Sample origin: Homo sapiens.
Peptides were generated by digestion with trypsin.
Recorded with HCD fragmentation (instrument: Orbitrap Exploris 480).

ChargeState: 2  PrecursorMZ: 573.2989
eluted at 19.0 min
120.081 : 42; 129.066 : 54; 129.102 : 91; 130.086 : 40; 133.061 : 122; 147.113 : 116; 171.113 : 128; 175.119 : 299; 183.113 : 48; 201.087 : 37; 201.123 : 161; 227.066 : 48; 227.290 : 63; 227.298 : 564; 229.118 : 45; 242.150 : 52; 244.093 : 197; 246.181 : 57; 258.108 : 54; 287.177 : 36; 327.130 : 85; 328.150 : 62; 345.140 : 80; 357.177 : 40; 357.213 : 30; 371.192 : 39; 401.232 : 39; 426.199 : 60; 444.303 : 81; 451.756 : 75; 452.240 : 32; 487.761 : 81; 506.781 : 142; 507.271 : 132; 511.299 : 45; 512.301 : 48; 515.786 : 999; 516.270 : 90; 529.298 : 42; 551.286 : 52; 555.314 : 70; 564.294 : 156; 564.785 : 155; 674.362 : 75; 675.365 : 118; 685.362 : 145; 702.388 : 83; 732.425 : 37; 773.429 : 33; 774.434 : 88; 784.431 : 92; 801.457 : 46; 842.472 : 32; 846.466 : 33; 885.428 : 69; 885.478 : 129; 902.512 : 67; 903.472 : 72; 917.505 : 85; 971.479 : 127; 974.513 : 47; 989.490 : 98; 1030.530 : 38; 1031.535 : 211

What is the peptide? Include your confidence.
DQTVEELRR
ID confidence: very high
Not ruled out: none found

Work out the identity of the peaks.
y1 +R 175.119; y3 +LR 444.303; y4^2 +E 287.177; y5 +E 702.388; y6 +V 801.457; y6^2 401.232; y7 +T 902.512; y7^2 451.756; y8^2 +Q 515.786; b2 +DQ 244.093; b3 +T 345.140; b8 971.479; y5-NH3 685.362; y6-NH3 784.431; y7-NH3 885.478; y8-H2O^2 506.781; y8-NH3^2 507.271; b2-NH3 227.066; b3-H2O 327.130; b4-H2O 426.199; prec-H2O^2 564.294; prec-NH3^2 564.785; int TV-H2O 183.113; int TV 201.123; int VE 229.118

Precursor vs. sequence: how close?
The calculated m/z equals 573.2991; accordingly, the error equals -0.4 ppm.

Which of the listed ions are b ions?
b2, b3 and b8.

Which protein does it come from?
Apolipoprotein A-IV (APOA4, P06727), residues 213 to 221.